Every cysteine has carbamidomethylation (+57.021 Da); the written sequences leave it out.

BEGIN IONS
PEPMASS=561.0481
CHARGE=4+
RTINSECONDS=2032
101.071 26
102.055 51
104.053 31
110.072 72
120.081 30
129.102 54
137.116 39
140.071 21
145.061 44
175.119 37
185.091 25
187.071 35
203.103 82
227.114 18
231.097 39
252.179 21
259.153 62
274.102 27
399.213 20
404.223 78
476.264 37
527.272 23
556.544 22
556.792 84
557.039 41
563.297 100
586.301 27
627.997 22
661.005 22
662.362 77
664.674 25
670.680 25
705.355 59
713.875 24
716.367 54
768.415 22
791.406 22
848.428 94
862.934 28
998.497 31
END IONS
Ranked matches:
- SRQLSSGVSEIRHTADRWR - 90%
Elemental formula: C93H153N35O30
Calculated mass: 2240.1523 Da
Error: +4.9 ppm
Explained intensity: 43%
Bond coverage: 6 of 18
Neutral mass: 2240.163 Da
Order not shown by the fragments: S1-L4, S5-G7, S9-E10, I11-D16, R17-W18
Explained peaks: parent-NH3++++ = 556.792 | y9+++ = 404.223 | Imm-H = 110.072 | y3++ = 259.153 | y11-NH3++ = 705.355 | b7 = 716.367 | Imm-E = 102.055 | parent-NH3++++ isotope = 557.039 | y1 = 175.119 | b16++ = 862.934 | y15+++ = 586.301 | Imm-Q = 101.071 | y11++ = 713.875 | parent-H2O++++ = 556.544 | b8-H2O++ = 399.213 | b2-NH3 = 227.114

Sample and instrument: The sample was prepared from Homo sapiens. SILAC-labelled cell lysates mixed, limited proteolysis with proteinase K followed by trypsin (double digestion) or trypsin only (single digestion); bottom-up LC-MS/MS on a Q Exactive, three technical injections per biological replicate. Recorded for this sample: strain: MCF-7; material: cell lysate; method: SILAC, Q Exactive; silac pair: MCF-7 vs MCF-7 control. The fragmentation method was HCD.